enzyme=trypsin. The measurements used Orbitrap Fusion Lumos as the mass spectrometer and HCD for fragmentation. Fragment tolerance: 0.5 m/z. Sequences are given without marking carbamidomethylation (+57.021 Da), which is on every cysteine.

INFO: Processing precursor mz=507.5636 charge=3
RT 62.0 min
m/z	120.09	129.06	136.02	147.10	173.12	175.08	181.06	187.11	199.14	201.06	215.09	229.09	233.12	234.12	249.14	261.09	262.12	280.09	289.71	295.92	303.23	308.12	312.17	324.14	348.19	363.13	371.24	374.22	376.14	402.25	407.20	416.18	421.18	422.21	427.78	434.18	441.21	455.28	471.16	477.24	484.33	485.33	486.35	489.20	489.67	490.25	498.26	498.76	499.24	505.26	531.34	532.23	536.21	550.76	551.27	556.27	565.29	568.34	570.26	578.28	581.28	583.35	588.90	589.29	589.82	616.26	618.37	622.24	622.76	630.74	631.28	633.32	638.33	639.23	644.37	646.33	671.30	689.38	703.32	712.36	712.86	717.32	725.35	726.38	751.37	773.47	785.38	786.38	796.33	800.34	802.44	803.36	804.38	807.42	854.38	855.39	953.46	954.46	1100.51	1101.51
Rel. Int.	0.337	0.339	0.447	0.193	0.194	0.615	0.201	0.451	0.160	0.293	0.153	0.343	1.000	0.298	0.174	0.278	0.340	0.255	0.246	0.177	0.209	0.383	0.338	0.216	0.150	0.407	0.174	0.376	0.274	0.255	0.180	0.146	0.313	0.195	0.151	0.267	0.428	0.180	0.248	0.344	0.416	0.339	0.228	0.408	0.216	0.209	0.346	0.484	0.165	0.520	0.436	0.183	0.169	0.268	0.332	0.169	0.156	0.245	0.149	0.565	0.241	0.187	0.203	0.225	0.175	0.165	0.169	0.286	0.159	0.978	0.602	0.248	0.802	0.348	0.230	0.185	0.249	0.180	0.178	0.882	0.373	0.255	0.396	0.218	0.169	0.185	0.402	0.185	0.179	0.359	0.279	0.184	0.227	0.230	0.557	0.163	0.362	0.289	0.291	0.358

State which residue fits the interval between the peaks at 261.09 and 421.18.
For a gap of 160.09, the match is cysteine (C) with carbamidomethylation, with residue mass 160.03.

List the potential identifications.
PYCFVEFHEHR
Assignment confidence: near certain

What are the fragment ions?
120.09,F immonium
136.02,Y immonium
175.08,y1
233.12,a2
261.09,b2
289.71,y4²⁺
312.17,y2
363.13,y5²⁺
421.18,b3
427.78,y6²⁺
441.21,y3
477.24,y7²⁺
551.27,y8²⁺
578.28,y4
630.74,y9²⁺
712.36,y10²⁺
725.35,y5
726.38,y5 M+1
796.33,b6
854.38,y6
855.39,y6 M+1
953.46,y7
1100.51,y8

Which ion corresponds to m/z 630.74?
m/z 630.74 = y9²⁺; the last 9 residues (CFVEFHEHR), charge 2+.

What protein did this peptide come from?
Cytotoxic granule associated RNA binding protein TIA1 (TIA1, P31483), residues 47 to 57.